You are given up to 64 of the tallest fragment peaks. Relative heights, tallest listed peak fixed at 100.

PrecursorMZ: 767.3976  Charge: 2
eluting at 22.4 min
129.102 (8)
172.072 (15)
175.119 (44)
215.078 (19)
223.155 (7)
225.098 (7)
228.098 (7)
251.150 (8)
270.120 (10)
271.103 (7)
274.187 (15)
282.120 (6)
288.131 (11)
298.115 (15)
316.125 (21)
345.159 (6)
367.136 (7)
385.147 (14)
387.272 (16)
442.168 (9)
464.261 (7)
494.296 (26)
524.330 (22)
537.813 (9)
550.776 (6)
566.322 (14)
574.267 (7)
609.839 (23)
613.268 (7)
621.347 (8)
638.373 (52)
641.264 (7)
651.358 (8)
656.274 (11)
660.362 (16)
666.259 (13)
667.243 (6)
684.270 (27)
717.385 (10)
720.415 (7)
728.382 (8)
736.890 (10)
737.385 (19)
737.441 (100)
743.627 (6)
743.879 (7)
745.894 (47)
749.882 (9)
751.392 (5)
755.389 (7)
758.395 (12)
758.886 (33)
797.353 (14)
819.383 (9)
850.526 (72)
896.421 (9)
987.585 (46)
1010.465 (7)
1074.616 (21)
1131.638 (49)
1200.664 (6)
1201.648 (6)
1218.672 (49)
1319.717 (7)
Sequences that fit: {"(carb)-GNTSGSHIVNHLVR": 0.99}
Modified residues: carbamylation on the N-terminus; Monoisotopic mass: 1532.7808 Da; Mass error: -0.1 ppm; Share of listed intensity explained: 81%; Protein match: Regulator of nonsense transcripts 1 (UPF1, Q92900); Residues: 149-162; Taxon: Homo sapiens; Measured neutral mass: 1532.781 Da
Fragment matches:
y1: 175.119
b2: 215.078
int(HI-CO): 223.155
int(SH): 225.098
int(HI): 251.150
y2: 274.187
int(GSH): 282.120
a3: 288.131
b3-H2O: 298.115
b3: 316.125
b4-H2O: 385.147
y3: 387.272
b5-H2O: 442.168
int(HIVN): 464.261
y8²⁺: 494.296
y4: 524.330
y9²⁺: 537.813
y10²⁺: 566.322
b11²⁺: 574.267
y11²⁺: 609.839
y5-NH3: 621.347
y5: 638.373
y12-H2O²⁺: 651.358
a7: 656.274
y12²⁺: 660.362
b7-H2O: 666.259
b7-NH3: 667.243
b7: 684.270
y13²⁺: 717.385
y6-NH3: 720.415
y6: 737.441
precursor-H2O²⁺: 758.395
precursor-NH3²⁺: 758.886
b8: 797.353
y7: 850.526
b9: 896.421
y8: 987.585
b10: 1010.465
y9: 1074.616
y10: 1131.638
y11-H2O: 1200.664
y11-NH3: 1201.648
y11: 1218.672
y12: 1319.717

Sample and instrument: In terms of species, the sample is from Homo sapiens. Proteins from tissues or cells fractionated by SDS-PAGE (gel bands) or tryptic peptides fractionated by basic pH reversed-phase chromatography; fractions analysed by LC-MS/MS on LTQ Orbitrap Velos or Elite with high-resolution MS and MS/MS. Recorded for this sample: clinical group: histologically normal; time: adult; material: natural killer cells; extract: basic reversed-phase peptide fractionation; method: basic reversed-phase fractionation, LTQ Orbitrap Elite; fraction: 08. Protease: trypsin. Method used for fragmentation: HCD.